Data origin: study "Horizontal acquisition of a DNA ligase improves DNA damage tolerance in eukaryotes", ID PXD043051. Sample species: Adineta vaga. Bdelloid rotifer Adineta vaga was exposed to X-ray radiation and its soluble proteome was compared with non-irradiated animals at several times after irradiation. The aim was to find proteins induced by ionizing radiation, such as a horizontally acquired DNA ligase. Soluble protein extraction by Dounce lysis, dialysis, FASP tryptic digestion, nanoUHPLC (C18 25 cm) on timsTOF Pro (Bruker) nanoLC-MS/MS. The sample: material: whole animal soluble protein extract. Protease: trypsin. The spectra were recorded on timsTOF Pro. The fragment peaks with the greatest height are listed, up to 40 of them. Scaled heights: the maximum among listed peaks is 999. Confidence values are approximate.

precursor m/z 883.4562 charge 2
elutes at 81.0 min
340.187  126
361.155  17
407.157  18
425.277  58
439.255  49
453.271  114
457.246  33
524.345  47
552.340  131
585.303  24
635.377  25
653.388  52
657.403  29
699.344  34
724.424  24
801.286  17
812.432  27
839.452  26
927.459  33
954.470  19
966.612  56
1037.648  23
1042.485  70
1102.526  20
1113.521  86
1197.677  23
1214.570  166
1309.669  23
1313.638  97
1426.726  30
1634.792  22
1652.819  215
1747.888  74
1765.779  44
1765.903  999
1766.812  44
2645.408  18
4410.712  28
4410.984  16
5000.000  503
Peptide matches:
1. LPEIVTADDLNQYFK: secure, 99%
Mass error: +2.5 ppm
Bond coverage: 11 of 14
Marked peaks:
340.187,b_3
425.277,a_4
439.255,internal PEIV
453.271,b_4
457.246,y_3
524.345,a_5
552.340,b_5
585.303,y_4
635.377,b_6-H2O
653.388,b_6
699.344,y_5
724.424,b_7
812.432,y_6
839.452,b_8
927.459,y_7
954.470,b_9
1042.485,y_8
1113.521,y_9
1214.570,y_10
1309.669,b_12
1313.638,y_11
1426.726,y_12
1652.819,y_14
1765.903,precursor